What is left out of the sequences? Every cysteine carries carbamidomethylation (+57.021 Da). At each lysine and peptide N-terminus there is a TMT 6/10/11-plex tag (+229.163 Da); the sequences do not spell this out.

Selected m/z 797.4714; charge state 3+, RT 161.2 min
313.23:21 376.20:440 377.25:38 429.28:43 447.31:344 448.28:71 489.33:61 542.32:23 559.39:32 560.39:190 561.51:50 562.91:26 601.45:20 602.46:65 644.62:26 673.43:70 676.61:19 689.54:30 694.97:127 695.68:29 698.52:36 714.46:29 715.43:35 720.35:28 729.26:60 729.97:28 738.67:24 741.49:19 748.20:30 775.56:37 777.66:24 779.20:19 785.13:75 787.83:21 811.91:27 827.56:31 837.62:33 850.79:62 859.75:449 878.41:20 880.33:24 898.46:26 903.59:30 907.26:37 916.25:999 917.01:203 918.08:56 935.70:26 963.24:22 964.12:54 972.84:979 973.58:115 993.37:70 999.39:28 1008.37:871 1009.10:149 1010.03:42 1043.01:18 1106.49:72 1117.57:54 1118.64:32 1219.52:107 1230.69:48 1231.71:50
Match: MQSLTLDVLGTSELLLAK
Reliability: very likely
Competing matches: none
Modified residues: only the fixed ones; Precursor mass error: +0.7 ppm; Intensity explained: 71%; Bond coverage: 9 of 17; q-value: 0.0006; Protein's organism: Homo sapiens; Neutral mass: 2389.392 Da
Peak assignments: 376.20 [y1 +K]; 447.31 [y2 +A]; 560.39 [y3 +L]; 673.43 [y4 +L]; 489.33 [b2 +MQ]; 903.59 [b6]; 1117.57 [b8 +DV]; 1230.69 [b9 +L]; 694.97 [b11^2 +GT]; 859.75 [b14^2 +SEL]; 916.25 [b15^2 +L]; 972.84 [b16^2 +L]; 1008.37 [b17^2 +A]; 429.28 [y2-H2O]; 542.32 [y3-H2O]; 377.25 [y1+i]; 448.28 [y2+i]; 561.51 [y3+i]; 1118.64 [b8+i]

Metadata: The sample was sourced from Homo sapiens. Experimental condition: fraction: 5. Proteolysis: trypsin. Note that the data were acquired on Orbitrap Fusion Lumos with CID fragmentation. Fragment m/z values are accurate only to about 0.5.